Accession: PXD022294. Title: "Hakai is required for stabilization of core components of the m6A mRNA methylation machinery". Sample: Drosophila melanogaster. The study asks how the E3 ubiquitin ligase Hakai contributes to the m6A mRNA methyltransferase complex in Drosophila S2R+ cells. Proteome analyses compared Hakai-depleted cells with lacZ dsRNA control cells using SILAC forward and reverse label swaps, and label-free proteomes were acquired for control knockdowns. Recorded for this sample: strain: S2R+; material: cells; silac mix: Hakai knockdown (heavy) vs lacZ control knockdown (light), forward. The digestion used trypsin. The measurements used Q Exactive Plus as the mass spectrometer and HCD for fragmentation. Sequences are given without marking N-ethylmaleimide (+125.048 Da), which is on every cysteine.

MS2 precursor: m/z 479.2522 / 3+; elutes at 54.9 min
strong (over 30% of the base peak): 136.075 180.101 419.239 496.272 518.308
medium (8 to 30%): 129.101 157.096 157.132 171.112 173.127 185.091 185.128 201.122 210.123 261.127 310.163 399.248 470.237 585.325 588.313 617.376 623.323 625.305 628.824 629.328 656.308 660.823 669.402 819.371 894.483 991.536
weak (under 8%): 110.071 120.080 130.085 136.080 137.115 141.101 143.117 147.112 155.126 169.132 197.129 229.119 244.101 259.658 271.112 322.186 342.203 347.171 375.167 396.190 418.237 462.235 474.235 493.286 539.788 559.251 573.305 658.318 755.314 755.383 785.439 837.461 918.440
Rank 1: IM[Oxidation]PSPGGYVVPHR[Label:13C(6)15N(4)] 99%
Formula: C58[13C]6H100N14[15N]4O17S; Monoisotopic mass: 1434.7317 Da; Error: +2.1 ppm; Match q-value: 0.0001; Precursor neutral mass: 1434.735 Da; Order not shown by the fragments: I1-M2
What each peak is:
* 419.239 = y3
* 496.272 = y9^2
* 518.308 = y4
* 136.075 = immonium Y
* 261.127 = b2
* 185.128 = y1
* 617.376 = y5
* 819.371 = b8
* 656.308 = b7
* 210.123 = y3^2
* 991.536 = y9
* 588.313 = y11^2
* 894.483 = y8
* 185.091 = internal PS
* 157.096 = internal PS-CO
* 539.788 = y10^2
* 110.071 = immonium H
* 322.186 = y2
* 474.235 = internal PGGYV
* 918.440 = b9
* 396.190 = internal PSPGG
* 197.129 = b2-CH4SO
* 837.461 = y7
* 375.167 = internal PGGY
* 573.305 = internal PGGYVV
* 559.251 = internal PSPGGY
* 259.658 = y4^2